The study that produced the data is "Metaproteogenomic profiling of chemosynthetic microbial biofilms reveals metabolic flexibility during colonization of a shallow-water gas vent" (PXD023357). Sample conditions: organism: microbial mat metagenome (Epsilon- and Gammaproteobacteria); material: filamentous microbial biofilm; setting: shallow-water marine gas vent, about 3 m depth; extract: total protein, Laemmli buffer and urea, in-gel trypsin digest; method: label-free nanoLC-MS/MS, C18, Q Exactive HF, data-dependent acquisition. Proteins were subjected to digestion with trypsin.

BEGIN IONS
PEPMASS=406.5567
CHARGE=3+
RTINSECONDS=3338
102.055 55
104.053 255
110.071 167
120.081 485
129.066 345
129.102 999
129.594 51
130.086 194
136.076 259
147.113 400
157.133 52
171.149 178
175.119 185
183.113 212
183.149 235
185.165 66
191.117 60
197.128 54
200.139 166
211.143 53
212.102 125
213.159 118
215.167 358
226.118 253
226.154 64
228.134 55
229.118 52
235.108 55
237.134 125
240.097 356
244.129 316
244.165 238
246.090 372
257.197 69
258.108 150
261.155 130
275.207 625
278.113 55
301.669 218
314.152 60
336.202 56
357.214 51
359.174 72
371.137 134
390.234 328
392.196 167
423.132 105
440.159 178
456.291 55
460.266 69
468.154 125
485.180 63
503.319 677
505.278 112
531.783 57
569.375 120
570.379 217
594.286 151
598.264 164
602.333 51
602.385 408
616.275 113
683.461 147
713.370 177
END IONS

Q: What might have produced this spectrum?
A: EQMNIVIDKK (near certain, 99%)

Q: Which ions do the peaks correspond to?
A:
147.113	y1
275.207	y2
390.234	y3
503.319	y4
602.385	y5
258.108	b2
616.275	b5
129.102	y1-18
130.086	y1-17
257.197	y2-18
129.594	y2-17(2+)
240.097	b2-18
371.137	b3-18
485.180	b4-18
598.264	b5-18
102.055	a1
357.214	int IDK
359.174	int MNI
104.053	M immonium

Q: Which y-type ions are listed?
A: y1, y2, y3, y4 and y5.

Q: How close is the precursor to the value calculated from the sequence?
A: Error -0.2 ppm vs. calculated m/z 406.5568.

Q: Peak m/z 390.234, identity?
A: Identity of m/z 390.234: y3 - the last 3 residues (DKK), charge 1+.